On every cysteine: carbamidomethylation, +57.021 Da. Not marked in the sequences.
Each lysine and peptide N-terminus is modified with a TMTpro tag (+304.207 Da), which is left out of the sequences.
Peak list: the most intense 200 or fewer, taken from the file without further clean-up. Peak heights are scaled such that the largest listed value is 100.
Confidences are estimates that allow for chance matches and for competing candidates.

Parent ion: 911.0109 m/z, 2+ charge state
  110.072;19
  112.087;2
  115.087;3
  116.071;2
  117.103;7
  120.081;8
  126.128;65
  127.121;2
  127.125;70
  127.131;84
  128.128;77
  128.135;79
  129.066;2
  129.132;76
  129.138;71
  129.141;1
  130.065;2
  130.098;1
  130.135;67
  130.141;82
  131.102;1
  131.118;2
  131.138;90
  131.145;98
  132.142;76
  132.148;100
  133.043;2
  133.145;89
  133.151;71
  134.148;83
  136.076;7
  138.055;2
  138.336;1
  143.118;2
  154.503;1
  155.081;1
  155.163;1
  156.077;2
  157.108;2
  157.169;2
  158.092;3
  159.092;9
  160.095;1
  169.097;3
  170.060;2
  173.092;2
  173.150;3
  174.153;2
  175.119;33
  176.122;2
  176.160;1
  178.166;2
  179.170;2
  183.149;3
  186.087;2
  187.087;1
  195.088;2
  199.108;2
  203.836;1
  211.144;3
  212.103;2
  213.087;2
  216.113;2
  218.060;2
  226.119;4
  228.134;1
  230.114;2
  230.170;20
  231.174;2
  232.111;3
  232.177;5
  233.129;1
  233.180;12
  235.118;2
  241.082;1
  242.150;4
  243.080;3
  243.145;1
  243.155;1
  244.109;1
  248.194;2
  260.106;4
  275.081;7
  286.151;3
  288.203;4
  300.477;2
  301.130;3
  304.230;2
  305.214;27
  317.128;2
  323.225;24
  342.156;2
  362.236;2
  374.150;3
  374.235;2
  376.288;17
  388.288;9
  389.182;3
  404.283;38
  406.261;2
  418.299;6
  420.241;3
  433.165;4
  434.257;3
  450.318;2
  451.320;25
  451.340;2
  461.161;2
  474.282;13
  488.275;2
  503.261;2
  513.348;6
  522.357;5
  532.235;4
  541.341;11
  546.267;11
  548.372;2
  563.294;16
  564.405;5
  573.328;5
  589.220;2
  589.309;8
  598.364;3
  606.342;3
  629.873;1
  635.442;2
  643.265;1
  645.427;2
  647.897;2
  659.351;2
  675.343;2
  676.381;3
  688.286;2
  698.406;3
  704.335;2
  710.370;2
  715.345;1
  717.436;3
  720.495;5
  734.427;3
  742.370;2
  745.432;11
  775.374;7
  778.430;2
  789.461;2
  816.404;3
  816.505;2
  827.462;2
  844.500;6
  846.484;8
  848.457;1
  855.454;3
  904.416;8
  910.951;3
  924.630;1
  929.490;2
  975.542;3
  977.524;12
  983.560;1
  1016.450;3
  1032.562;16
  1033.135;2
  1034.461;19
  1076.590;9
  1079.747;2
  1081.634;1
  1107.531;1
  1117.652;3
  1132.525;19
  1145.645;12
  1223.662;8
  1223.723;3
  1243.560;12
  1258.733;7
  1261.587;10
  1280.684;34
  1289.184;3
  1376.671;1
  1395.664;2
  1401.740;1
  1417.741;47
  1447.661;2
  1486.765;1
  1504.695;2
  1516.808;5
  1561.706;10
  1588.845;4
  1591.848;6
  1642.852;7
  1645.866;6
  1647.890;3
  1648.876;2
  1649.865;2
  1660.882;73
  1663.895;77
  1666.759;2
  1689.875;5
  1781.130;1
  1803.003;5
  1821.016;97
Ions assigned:
175.119,y1+ +R
563.294,y4+ +PYQ
676.381,y5+ +L
789.461,y6+ +L
846.484,y7+ +G
977.524,y8+ +M
1076.590,y9+ +V
1223.662,y10+ +F
1280.684,y11+ +G
1417.741,y12+ +H
404.283,b1+ +V
541.341,b2+ +H
598.364,b3+ +G
745.432,b4+ +F
844.500,b5+ +V
975.542,b6+ +M
488.275,b6++
1032.562,b7+ +G
1145.645,b8+ +L
573.328,b8++
1258.733,b9+ +L
629.873,b9++
157.108,y1-H2O+
158.092,y1-NH3+
286.151,y2-NH3+
546.267,y4-NH3+
659.351,y5-NH3+
376.288,a1+
513.348,a2+
717.436,a4+
816.505,a5+
1117.652,a8+
1821.016,precursor+
342.156,HGF internal
389.182,PYQ internal
110.072,imm H
112.087,imm R-NH3
120.081,imm F
136.076,imm Y
305.214,intact tag
126.128,reporter
127.121,reporter
127.125,reporter
127.131,reporter
128.128,reporter
128.135,reporter
129.132,reporter
129.138,reporter
129.141,reporter
130.135,reporter
130.141,reporter
131.138,reporter
131.145,reporter
132.142,reporter
132.148,reporter
133.145,reporter
133.151,reporter
134.148,reporter
176.122,y1+ isotope
Candidate: VHGFVMGLLPYQR
Estimated confidence: confident
Also possible: none
Modifications: only the fixed ones | Mass error: -1.1 ppm | Bond coverage: 10 of 12 | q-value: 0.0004 | Source protein: Transferrin receptor protein 1 (TFRC, A0A9F2WJE5) | Position in protein: 627-639 | Protein's organism: Python bivittatus | Precursor neutral mass: 1820.007 Da | Residues the ladder does not order: P10-Q12

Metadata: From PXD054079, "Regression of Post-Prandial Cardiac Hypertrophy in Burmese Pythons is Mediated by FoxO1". The sample under study is from Python bivittatus. Experimental condition: material: heart ventricle tissue; mixed: pooled feeding timepoints (TMT multiplex). For digestion, trypsin was used. Source instrument: Q Exactive HF-X. Peaks come from MaxQuant's processed lists, in which most multiply charged fragments are given as 1+.